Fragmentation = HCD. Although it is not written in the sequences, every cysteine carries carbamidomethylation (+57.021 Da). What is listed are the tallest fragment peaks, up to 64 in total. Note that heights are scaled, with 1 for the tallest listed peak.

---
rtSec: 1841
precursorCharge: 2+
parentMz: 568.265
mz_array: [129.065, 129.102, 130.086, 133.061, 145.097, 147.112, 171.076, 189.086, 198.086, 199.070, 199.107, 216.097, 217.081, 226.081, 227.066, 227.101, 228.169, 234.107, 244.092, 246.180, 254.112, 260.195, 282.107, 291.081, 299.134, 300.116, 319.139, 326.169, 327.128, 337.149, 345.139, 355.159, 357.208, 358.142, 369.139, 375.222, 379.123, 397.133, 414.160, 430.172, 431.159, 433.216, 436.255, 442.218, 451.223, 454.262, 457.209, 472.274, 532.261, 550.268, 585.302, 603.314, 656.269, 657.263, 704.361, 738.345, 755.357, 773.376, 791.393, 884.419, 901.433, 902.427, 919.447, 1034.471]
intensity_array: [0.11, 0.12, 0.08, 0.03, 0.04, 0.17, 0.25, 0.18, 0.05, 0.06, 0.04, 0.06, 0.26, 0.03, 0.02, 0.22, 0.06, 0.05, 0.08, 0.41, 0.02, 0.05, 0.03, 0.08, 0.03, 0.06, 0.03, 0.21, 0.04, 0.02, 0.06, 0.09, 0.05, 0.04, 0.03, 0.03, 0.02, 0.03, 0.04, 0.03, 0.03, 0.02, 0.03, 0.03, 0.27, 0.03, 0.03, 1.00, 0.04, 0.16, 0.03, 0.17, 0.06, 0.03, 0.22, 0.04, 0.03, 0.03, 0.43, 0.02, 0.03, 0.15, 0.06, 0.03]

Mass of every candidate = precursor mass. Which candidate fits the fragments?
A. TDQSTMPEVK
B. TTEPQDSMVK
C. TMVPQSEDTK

Best fit: A
Totals of matched b and y ions: 11 for A, 3 for B and 2 for C.

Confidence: secure
What each peak is:
147.112,y1
246.180,y2
375.222,y3
472.274,y4
603.314,y5
704.361,y6
791.393,y7
919.447,y8
1034.471,y9
217.081,b2
345.139,b3
129.102,y1-H2O
130.086,y1-NH3
228.169,y2-H2O
357.208,y3-H2O
454.262,y4-H2O
585.302,y5-H2O
773.376,y7-H2O
901.433,y8-H2O
902.427,y8-NH3
451.223,y8-H2O²⁺
199.070,b2-H2O
327.128,b3-H2O
414.160,b4-H2O
189.086,a2
198.086,int QS-H2O
199.107,int PE-CO
216.097,int QS
227.101,int PE
244.092,int DQ
326.169,int PEV
358.142,int MPE
457.209,int MPEV